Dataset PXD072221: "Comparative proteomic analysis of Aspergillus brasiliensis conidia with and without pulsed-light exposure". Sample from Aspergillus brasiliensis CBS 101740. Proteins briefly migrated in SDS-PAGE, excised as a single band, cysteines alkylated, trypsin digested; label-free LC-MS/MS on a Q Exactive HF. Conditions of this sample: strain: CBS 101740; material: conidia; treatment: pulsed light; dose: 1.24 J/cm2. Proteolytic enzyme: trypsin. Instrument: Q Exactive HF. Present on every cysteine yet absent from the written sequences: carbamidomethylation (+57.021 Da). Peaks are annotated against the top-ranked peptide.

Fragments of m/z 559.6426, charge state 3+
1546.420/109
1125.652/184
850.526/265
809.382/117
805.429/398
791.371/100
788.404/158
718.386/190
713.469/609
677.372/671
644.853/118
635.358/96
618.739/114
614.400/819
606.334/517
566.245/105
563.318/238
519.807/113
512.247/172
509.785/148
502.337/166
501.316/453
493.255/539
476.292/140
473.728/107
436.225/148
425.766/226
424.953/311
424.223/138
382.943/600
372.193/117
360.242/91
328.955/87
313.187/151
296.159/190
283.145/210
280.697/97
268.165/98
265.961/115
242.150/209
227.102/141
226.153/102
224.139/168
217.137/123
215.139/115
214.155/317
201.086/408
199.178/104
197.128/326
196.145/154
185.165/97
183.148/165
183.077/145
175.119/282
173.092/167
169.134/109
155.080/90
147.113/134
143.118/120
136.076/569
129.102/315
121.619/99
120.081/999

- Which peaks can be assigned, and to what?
  175.119,y1 +R
501.316,y5
614.400,y6 +I
713.469,y7 +V
850.526,y8 +H
425.766,y8++
476.292,y9++ +T
519.807,y10++ +S
1125.652,y11 +S
563.318,y11++
644.853,y12++ +Y
718.386,y13++ +F
242.150,b2 +QL
224.139,b2-H2O
372.193,b3-NH3
809.382,b7-H2O
473.728,b8-H2O++
214.155,a2
424.223,internal LFY
120.081,Imm-F
136.076,Imm-Y

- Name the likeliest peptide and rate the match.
  QLFYSSTHVIGVGIR
Conf.: 0.99

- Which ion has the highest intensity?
  The ion Imm-F accounts for m/z 120.081: the immonium ion of phenylalanine.